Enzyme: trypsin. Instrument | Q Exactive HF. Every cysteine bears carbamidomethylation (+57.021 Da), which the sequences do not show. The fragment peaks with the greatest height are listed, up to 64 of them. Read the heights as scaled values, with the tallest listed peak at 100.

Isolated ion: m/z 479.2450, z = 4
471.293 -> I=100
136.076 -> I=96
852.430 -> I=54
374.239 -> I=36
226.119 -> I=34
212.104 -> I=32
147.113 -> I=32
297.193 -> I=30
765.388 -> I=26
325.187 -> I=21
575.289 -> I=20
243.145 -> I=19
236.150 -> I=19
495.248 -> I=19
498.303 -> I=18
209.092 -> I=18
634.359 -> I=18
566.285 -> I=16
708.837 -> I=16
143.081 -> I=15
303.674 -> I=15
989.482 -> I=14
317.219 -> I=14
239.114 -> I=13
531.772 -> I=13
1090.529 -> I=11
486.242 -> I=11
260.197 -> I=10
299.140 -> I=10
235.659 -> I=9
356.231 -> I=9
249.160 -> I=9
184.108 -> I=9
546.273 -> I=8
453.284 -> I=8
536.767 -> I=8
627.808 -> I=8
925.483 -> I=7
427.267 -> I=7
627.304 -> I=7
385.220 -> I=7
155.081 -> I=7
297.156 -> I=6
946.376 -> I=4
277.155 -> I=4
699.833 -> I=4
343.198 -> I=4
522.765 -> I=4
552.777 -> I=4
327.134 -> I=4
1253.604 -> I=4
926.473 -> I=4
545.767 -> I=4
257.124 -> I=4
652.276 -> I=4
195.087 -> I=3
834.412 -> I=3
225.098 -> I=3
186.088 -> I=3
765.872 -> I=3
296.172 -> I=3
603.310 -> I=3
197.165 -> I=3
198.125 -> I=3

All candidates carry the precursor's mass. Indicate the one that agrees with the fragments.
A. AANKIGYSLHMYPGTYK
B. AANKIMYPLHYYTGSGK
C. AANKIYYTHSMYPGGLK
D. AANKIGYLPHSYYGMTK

Answer: C (AANKIYYTHSMYPGGLK).

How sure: 0.99
Peaks accounted for:
471.293	y5+
136.076	imm(Y)
852.430	y8+
374.239	y4+
212.104	internal PGG
147.113	y1+
765.388	y7+
325.187	internal PGGL
575.289	b10++
243.145	internal NK
236.150	y5++
495.248	y9++
498.303	b5+
634.359	y6+
566.285	b10-H2O++
708.837	y12++
143.081	b2+
989.482	y9+
317.219	y3+
239.114	b3-H2O+
531.772	b9++
1090.529	y10+
486.242	y9-H2O++
260.197	y2+
299.140	internal YY-CO
356.231	y4-H2O+
249.160	internal IY-CO
184.108	b4-H2O++
536.767	y10-H2O++
627.808	y11++ M+1
925.483	b8+
427.267	internal ANKI
627.304	y11++
385.220	b4+
155.081	internal PG
277.155	internal IY
699.833	y12-H2O++
522.765	b9-H2O++
327.134	internal YY
1253.604	y11+
545.767	y10++
257.124	b3+
834.412	y8-H2O+
225.098	internal HS
186.088	internal AN